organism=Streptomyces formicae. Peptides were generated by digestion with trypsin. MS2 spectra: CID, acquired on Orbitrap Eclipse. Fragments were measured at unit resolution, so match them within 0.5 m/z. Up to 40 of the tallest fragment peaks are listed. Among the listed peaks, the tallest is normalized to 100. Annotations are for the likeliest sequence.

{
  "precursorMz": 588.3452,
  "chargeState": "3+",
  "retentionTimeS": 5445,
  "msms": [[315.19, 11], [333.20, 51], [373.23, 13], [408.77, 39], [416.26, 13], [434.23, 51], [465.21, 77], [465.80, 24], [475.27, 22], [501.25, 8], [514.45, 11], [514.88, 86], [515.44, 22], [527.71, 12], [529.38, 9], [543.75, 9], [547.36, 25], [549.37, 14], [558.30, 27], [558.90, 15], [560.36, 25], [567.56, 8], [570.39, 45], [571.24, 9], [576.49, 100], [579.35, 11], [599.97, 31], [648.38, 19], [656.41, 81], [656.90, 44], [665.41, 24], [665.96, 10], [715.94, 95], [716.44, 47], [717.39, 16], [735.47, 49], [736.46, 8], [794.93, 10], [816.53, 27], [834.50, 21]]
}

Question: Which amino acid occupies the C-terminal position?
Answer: Arginine, written R.

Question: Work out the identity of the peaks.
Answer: b11++ 715.94, b7++ 514.88, b10-H2O++ 656.41, y4+ 434.23, y3+ 333.20, y7+ 735.47, b9-H2O++ 599.97, b8++ 558.30, b5+ 816.53, y5+ 547.36, b10++ 665.41, a2+ 475.27, y8+ 834.50, y6+ 648.38, b8-H2O++ 549.37, y4-H2O+ 416.26, y3-H2O+ 315.19, b13++ 794.93, y5-H2O+ 529.38, y7+ iso1 736.46

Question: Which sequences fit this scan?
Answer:
- [+304.2071]-TPEIAIVSTLTGTR (prob. 99%)

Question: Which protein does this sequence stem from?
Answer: Malonyl CoA-acyl carrier protein transacylase (KY5_7337, A0A291QLM9), residues 5708 to 5721.

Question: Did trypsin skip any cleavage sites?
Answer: Zero missed sites.

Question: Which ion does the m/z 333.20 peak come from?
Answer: For m/z 333.20, the assignment is y3+: the last 3 residues (GTR), charge 1+.